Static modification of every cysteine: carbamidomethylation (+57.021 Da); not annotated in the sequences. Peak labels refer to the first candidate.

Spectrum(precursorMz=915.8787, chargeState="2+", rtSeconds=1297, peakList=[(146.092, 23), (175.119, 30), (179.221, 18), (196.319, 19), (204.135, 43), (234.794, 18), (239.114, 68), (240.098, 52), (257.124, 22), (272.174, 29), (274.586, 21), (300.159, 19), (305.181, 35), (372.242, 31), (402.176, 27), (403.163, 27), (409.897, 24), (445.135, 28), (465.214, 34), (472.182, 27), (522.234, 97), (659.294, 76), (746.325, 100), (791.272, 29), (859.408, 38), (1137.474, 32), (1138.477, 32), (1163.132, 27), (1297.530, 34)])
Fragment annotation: 204.135: y2 +GK, 305.181: y3 +T, 465.214: y4 +C, 522.234: y5 +G, 659.294: y6 +H, 746.325: y7 +S, 859.408: y8 +L, 1297.530: y11 +CDY, 257.124: b2 +QQ, 239.114: b2-H2O, 240.098: b2-NH3, 402.176: b3-H2O, 403.163: b3-NH3, 791.272: b6-H2O
Top candidate: QQYNCDYLSHGCTGK
Probability correct: 99%
PTMs: only the fixed ones
Chemical formula: C75H111N23O27S2
Precursor mass error: -1.8 ppm
Intensity explained: 64%
Cleavages seen: 9 of 14
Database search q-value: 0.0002
Protein: Argininosuccinate synthase (MMYC01_202371, A0A175W9J8)
Taxon: Madurella mycetomatis
Order not fixed by the main ion series: Y3-N4, C5-Y7, G14-K15

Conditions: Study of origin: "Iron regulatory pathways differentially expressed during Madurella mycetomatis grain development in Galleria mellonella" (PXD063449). Sample: Madurella mycetomatis. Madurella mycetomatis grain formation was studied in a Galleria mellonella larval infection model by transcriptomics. Proteins were subjected to digestion with trypsin. Instrument: Q Exactive; fragmentation: HCD.